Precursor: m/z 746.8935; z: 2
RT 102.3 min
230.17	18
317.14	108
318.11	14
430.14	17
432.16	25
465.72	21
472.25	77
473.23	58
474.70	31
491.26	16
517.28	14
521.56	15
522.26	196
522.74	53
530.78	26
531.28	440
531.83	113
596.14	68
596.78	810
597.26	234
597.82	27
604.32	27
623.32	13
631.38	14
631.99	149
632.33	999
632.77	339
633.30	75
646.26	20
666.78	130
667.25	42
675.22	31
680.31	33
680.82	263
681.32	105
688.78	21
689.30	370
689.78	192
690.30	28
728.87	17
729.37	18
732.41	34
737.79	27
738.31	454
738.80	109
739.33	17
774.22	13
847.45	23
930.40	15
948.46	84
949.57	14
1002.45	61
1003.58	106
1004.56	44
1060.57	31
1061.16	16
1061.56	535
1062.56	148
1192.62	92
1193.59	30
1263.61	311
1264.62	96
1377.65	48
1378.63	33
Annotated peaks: 230.17 [y_2 +NP], 432.16 [y_4 +MA], 1002.45 [y_9], 604.32 [b_2 +[TMTpro]-WI], 732.41 [b_3 +Q], 847.45 [b_4 +D], 948.46 [b_5 +T], 1061.56 [b_6 +I], 1192.62 [b_7 +M], 1263.61 [b_8 +A], 1377.65 [b_9 +N], 738.31 [prec-H2O 2+], 738.80 [prec-NH3 2+], 949.57 [b_5 13C], 1062.56 [b_6 13C], 1193.59 [b_7 13C], 1264.62 [b_8 13C], 1378.63 [b_9 13C]
ID: [TMTpro]-WIQDTIMANP [99%]
Modified residues: a TMTpro tag on the N-terminus; Molecular formula: C61[13C]7H106N14[15N]2O19S; Monoisotopic mass: 1491.7716 Da; Precursor neutral mass: 1491.772 Da; Residues the ladder does not order: none

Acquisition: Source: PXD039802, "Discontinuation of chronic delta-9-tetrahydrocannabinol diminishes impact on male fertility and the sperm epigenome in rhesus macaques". Derived from Macaca mulatta. Sample conditions: run type: fraction series; material: seminal fluid; mixed conditions: pre-THC, moderate THC, heavy THC and post-discontinuation samples plus pooled reference. Peptides were produced with trypsin as the protease. The data come from Orbitrap Fusion. MS2 resolution: low (0.5 m/z tolerance).